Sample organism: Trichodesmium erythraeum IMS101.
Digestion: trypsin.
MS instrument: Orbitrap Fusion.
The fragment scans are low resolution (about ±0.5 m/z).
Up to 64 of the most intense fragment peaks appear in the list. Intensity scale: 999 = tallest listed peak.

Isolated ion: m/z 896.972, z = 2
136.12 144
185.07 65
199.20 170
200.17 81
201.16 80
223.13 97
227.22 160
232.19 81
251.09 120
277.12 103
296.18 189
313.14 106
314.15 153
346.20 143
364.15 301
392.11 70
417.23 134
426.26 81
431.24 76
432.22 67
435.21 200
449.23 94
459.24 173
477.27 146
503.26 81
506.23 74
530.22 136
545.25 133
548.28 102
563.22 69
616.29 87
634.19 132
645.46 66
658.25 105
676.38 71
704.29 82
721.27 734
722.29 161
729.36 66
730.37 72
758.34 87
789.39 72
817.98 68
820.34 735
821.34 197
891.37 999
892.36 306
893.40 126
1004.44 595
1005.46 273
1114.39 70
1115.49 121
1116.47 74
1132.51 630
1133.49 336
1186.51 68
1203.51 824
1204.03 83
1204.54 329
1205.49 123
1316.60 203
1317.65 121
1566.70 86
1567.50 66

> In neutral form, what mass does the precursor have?
The m/z less the proton mass (1.00728), all multiplied by 2, is 1791.929 Da.

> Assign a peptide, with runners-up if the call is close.
LISYLAQLAVSQNC[+57.0215]GR (99%)

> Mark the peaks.
232.19 (y2+) | 392.11 (y3+) | 506.23 (y4+) | 634.19 (y5+) | 721.27 (y6+) | 820.34 (y7+) | 891.37 (y8+) | 1004.44 (y9+) | 1132.51 (y10+) | 1203.51 (y11+) | 1316.60 (y12+) | 1566.70 (y14+) | 227.22 (b2+) | 314.15 (b3+) | 477.27 (b4+) | 789.39 (b7+) | 616.29 (y5-H2O+) | 704.29 (y6-NH3+) | 1114.39 (y10-H2O+) | 1115.49 (y10-NH3+) | 1186.51 (y11-NH3+) | 296.18 (b3-H2O+) | 459.24 (b4-H2O+) | 199.20 (a2+) | 449.23 (a4+) | 136.12 (immonium Y) | 722.29 (y6+ 13C) | 821.34 (y7+ 13C) | 892.36 (y8+ 13C) | 1005.46 (y9+ 13C) | 1116.47 (y10-NH3+ 13C) | 1133.49 (y10+ 13C) | 1317.65 (y12+ 13C) | 1567.50 (y14+ 13C)

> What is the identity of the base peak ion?
That's y8+ at m/z 891.37, in other words the last 8 residues (AVSQNCGR), charge 1+.